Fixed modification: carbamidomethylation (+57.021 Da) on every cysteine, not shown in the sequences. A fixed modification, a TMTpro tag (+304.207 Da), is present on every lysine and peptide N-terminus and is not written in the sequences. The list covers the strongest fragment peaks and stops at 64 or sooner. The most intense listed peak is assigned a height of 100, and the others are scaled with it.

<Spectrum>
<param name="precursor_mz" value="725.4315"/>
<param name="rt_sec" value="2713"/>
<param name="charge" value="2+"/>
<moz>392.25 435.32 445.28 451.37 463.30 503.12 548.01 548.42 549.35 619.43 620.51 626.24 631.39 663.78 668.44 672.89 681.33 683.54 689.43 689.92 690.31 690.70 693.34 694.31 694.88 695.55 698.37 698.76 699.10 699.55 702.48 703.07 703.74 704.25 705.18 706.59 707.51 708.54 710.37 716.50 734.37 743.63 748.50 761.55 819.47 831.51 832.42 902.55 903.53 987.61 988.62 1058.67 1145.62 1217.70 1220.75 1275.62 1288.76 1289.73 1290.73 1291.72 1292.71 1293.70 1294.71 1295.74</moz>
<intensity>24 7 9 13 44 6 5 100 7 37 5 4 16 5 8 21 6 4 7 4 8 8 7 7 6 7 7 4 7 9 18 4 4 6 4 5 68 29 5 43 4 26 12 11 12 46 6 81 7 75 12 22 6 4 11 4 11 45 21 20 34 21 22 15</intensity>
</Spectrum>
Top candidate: SAPAAEAPK (confident, 99%)
Elemental formula: C52[13C]14H110N12[15N]4O19; Mass error: +0.0 ppm; Cleavages seen: 7 of 8; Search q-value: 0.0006; Protein: Small ribosomal subunit protein uS3 (rpsC, A0A291QDP0); Protein positions: 254-262; Cleavage: one end was not made by the enzyme; Residues the ladder does not order: P3-A4
Explained peaks:
451.37 y1 +K
548.42 y2 +P
619.43 y3 +A
748.50 y4 +E
819.47 y5 +A
987.61 y7 +PA
1058.67 y8 +A
392.25 b1 +S
463.30 b2 +A
631.39 b4 +PA
702.48 b5 +A
831.51 b6 +E
902.55 b7 +A
445.28 b2-H2O
435.32 a2
716.50 precursor-H2O++
549.35 y2 isotope
620.51 y3 isotope
832.42 b6 isotope
903.53 b7 isotope
988.62 y7 isotope

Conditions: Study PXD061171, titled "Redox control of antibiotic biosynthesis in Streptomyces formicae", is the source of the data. Sample: Streptomyces formicae. Conditions of this sample: material: whole-cell biomass; medium: SFM agar; time: 5 days growth. The peptides come from proteins digested with trypsin. MS instrument: Orbitrap Eclipse | fragmentation: CID. MS2 resolution: low (0.5 m/z tolerance).